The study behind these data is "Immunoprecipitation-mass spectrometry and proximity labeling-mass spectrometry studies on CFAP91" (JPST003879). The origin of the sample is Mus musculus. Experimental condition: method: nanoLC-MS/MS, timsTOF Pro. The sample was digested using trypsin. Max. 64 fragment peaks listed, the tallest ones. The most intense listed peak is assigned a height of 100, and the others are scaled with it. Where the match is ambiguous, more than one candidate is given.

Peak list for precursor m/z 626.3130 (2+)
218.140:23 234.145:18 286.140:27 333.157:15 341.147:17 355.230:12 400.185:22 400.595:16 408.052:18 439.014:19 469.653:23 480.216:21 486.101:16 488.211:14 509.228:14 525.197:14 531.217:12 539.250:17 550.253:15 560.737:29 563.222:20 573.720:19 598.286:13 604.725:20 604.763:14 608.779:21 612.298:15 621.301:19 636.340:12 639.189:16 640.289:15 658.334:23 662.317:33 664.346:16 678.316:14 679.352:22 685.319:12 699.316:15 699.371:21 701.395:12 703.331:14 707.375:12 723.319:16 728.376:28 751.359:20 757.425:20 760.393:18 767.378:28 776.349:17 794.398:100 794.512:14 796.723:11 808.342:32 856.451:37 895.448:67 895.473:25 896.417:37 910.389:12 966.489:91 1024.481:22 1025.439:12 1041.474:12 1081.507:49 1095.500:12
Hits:
#1 (cam)-IDATSASMLASK, 0.80
Neutral mass: 1250.611 Da
Identified fragments:
234.145	y2
636.340	y6
707.375	y7
794.398	y8
895.448	y9
966.489	y10
1081.507	y11
286.140	b2
703.331	b7
598.286	b6-H2O
685.319	b7-H2O